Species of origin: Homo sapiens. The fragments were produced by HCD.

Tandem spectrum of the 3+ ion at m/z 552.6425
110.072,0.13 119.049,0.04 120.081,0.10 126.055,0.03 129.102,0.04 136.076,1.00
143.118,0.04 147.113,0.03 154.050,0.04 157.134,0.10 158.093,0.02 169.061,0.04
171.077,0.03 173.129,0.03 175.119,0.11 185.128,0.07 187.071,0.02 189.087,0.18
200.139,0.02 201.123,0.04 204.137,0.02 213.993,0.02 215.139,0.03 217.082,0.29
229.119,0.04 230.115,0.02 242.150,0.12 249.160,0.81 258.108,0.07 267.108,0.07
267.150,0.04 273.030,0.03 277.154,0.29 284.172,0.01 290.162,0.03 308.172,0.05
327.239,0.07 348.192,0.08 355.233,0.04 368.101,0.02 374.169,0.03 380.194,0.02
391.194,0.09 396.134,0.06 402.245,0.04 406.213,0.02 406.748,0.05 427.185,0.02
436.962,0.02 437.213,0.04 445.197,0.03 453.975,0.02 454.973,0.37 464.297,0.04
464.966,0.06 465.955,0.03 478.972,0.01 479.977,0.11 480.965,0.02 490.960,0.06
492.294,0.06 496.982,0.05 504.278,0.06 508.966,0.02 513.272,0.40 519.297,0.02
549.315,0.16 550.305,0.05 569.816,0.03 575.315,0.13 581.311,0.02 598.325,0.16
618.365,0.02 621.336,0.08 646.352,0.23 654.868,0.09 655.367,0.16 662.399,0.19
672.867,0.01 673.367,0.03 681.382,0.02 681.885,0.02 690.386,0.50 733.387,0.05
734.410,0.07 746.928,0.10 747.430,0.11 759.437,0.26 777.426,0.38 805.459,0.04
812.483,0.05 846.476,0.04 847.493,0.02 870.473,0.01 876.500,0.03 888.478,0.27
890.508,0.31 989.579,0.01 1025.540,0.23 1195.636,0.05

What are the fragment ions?
  175.12 y1
  391.19 y3
  504.28 y4
  575.32 y5
  646.35 y6
  759.44 y7
  888.48 y8
  1025.54 y9
  513.27 y9^2
  569.82 y10^2
  1195.64 y11
  598.33 y11^2
  654.87 y12^2
  690.39 y13^2
  746.93 y14^2
  277.15 b2
  348.19 b3
  158.09 y1-NH3
  374.17 y3-NH3
  870.47 y8-H2O
  681.38 y13-H2O^2
  249.16 a2
  157.13 internal LA-CO
  173.13 internal IS-CO
  185.13 internal LA
  189.09 internal SE-CO
  201.12 internal IS
  217.08 internal SE
  242.15 internal AIG
  267.11 internal HE
  308.17 internal GIH
  355.23 internal LAIG
  380.19 internal IHE
  437.21 internal GIHE
  110.07 immonium H
  136.08 immonium Y
  681.89 y13-H2O^2 isotope
  747.43 y14^2 isotope

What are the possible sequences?
YLAIGIHELAAISER 99%

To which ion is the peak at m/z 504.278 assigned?
The peak at m/z 504.278 belongs to y4, i.e. the last 4 residues (ISER), charge 1+.